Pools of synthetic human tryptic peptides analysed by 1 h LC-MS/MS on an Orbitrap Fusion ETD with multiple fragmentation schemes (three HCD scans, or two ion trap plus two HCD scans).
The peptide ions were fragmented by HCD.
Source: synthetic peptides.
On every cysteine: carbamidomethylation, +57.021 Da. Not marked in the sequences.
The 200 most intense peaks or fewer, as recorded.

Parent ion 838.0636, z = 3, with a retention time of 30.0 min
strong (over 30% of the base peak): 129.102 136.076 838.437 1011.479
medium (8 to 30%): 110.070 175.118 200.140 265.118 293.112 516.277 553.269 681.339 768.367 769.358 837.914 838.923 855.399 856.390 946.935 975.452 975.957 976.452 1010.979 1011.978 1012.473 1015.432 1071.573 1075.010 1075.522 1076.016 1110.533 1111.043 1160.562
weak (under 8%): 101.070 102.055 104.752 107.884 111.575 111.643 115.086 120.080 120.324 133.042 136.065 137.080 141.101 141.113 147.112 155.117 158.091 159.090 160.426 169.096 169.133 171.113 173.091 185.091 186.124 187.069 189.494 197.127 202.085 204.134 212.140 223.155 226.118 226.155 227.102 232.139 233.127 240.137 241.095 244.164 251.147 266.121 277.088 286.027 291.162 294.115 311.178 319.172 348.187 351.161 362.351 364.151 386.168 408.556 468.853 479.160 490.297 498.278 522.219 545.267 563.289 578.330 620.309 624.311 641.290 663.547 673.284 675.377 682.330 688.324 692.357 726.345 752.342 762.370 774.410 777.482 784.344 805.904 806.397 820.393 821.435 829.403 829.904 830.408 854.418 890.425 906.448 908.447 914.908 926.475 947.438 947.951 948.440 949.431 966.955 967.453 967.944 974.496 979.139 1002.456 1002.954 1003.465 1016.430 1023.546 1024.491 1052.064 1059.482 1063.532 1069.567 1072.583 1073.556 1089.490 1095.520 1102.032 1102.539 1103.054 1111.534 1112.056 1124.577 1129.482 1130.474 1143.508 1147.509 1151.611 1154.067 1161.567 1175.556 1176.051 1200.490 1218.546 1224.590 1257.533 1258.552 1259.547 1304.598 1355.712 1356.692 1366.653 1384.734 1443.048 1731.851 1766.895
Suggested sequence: YEAKAGPRPVWGANCSSGASFSGR
Reliability: 99%
Close rivals: none in contention
Calculated mass: 2511.1713 Da
Backbone bonds with an ion: 18 of 23
Order taken from the database: Y1-E2, P7-V10, S20-F21
Fragment ions: {"102.055": "Imm-E", "120.080": "Imm-F", "133.042": "Imm-C(cam)", "136.076": "Imm-Y", "137.080": "Imm-Y M+1", "158.091": "y1-NH3", "159.090": "Imm-W", "169.133": "int(PV-CO)", "175.118": "y1", "197.127": "int(PV)", "200.140": "int(AK)", "226.118": "int(AGP)", "232.139": "y2", "265.118": "a2", "266.121": "a2 M+1", "293.112": "b2", "294.115": "b2 M+1", "319.172": "y3", "364.151": "b3", "545.267": "b5-H2O", "553.269": "y5", "563.289": "b5", "620.309": "b6", "624.311": "y6", "681.339": "y7", "692.357": "b13++", "768.367": "y8", "820.393": "b15-H2O++", "829.403": "b15++", "829.904": "b15++ M+1", "830.408": "b15++ M+2", "855.399": "y9", "946.935": "y18++", "947.438": "y18++ M+1", "966.955": "y19-NH3++", "967.453": "y19-NH3++ M+1", "975.452": "y19++", "975.957": "y19++ M+1", "976.452": "y19++ M+2", "1002.456": "y20-NH3++", "1002.954": "y20-NH3++ M+1", "1010.979": "y20++", "1011.479": "y20++ M+1", "1011.978": "y20++ M+2", "1012.473": "y20++ M+3", "1015.432": "y10", "1016.430": "y10 M+1", "1069.567": "b10", "1075.010": "y21++", "1102.032": "y22-NH3++", "1102.539": "y22-NH3++ M+1", "1110.533": "y22++", "1111.043": "y22++ M+1", "1129.482": "y11", "1200.490": "y12", "1257.533": "y13"}